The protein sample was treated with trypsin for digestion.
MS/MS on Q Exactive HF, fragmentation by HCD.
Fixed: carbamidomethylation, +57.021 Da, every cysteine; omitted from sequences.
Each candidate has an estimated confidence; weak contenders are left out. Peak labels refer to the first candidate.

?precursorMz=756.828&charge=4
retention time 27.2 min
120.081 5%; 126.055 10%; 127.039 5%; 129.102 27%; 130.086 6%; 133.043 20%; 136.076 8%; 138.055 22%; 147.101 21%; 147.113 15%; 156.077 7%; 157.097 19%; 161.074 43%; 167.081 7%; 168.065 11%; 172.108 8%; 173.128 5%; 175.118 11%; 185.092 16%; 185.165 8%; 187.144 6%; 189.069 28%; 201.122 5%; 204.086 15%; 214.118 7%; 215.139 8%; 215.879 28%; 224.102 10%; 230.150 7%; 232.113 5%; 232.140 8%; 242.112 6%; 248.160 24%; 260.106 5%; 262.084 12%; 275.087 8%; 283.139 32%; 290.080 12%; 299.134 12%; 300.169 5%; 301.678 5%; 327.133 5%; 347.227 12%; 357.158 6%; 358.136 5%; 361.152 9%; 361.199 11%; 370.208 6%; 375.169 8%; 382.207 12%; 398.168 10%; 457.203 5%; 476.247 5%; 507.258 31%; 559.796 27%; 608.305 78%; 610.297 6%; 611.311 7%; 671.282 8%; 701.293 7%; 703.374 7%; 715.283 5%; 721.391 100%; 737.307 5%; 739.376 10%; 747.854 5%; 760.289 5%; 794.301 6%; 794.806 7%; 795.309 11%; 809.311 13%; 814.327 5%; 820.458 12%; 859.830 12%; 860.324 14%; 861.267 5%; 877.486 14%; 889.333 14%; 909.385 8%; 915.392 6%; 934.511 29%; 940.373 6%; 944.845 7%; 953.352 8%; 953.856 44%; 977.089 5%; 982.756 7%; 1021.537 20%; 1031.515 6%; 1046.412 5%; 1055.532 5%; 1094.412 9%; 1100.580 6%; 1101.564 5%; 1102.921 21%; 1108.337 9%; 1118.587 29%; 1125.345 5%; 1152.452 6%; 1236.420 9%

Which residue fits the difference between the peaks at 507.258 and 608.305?
Here the gap is 101.047, a match for threonine (T) with its residue mass of 101.048.

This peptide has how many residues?
27 amino acid residues.

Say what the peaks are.
| m/z | ion |
|---|---|
| 129.102 | y1-H2O |
| 130.086 | y1-NH3 |
| 133.043 | C(cam) immonium |
| 147.113 | y1 |
| 157.097 | internal GV |
| 161.074 | a2 |
| 167.081 | internal PS-H2O |
| 173.128 | internal VT-CO |
| 185.092 | internal PS |
| 187.144 | internal LT-CO |
| 189.069 | b2 |
| 201.122 | internal VT |
| 214.118 | internal GGV |
| 215.139 | internal LT |
| 224.102 | internal PSG-H2O |
| 230.150 | y2-H2O |
| 232.113 | internal VC-CO |
| 242.112 | internal PSG |
| 248.160 | y2 |
| 260.106 | internal VC |
| 262.084 | internal TC |
| 283.139 | internal PGQ |
| 290.080 | internal CQ(+0.98) |
| 299.134 | internal PSGG |
| 347.227 | y3 |
| 357.158 | internal LTC-H2O |
| 361.152 | internal TCV |
| 361.199 | y6++ |
| 375.169 | internal LTC |
| 382.207 | internal PGQV |
| 507.258 | y4 |
| 559.796 | y11++ |
| 608.305 | y5 |
| 671.282 | internal PGQVCE |
| 703.374 | y6-H2O |
| 721.391 | y6 |
| 809.311 | b14++ |
| 820.458 | y7 |
| 861.267 | b7 |
| 877.486 | y8 |
| 889.333 | b15++ |
| 934.511 | y9 |
| 944.845 | b16-H2O++ |
| 953.856 | b16++ |
| 1021.537 | y10 |
| 1094.412 | b20-NH3++ |
| 1100.580 | y11-H2O |
| 1101.564 | y11-NH3 |
| 1102.921 | b20++ |
| 1108.337 | b9 |
| 1118.587 | y11 |
| 1152.452 | b21++ |
| 1236.420 | b10 |

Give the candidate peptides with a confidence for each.
GMMCQ(+0.98)DHSCKPGQVCEPSGGVLTCVTK
Confidence: 90%

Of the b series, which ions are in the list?
b2, b7, b9, b10, b14, b15, b16, b20 and b21.

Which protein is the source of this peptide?
Mucin-2 (Fcgbp, E9Q9C6), residues 1196 to 1222 (other genes whose proteins hold it: 1).

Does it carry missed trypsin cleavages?
Zero.

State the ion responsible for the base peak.
m/z 721.391 corresponds to y6, i.e. the last 6 residues (LTCVTK), charge 1+.